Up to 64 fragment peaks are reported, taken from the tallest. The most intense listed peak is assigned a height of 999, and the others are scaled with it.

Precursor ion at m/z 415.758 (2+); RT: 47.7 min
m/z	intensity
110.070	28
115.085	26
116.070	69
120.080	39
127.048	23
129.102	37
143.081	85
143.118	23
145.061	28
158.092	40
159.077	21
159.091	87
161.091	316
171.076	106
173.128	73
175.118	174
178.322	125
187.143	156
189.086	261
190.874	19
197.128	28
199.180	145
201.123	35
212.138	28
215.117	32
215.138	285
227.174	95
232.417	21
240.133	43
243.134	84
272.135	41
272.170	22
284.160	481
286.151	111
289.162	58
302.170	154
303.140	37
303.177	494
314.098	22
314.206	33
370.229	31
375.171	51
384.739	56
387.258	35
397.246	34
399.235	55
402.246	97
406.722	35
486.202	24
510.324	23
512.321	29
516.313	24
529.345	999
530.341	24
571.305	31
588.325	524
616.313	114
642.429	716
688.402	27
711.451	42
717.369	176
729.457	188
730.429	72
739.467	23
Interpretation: TSLLLGAR
Match confidence: 0.99
Other candidates: none
PTMs: none
Calculated monoisotopic mass: 829.5022 Da
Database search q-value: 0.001
Measured neutral mass: 829.501 Da
Annotation: 175.118 -> y1; 303.177 -> y3; 529.345 -> y5; 642.429 -> y6; 729.457 -> y7; 189.086 -> b2; 302.170 -> b3; 158.092 -> y1-NH3; 286.151 -> y3-NH3; 399.235 -> y4-NH3; 512.321 -> y5-NH3; 711.451 -> y7-H2O; 171.076 -> b2-H2O; 284.160 -> b3-H2O; 397.246 -> b4-H2O; 510.324 -> b5-H2O; 161.091 -> a2; 173.128 -> int(SL-CO); 199.180 -> int(LL-CO); 201.123 -> int(SL); 227.174 -> int(LL); 314.206 -> int(SLL)

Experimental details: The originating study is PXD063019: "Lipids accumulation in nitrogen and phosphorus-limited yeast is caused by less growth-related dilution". Organisms in this study: Yarrowia lipolytica and Rhodotorula toruloides. The sample: strain: IFO0880; material: cells; method: label-free data-dependent acquisition, Orbitrap Fusion Lumos. The peptides come from proteins digested with trypsin. Dissociation method: HCD.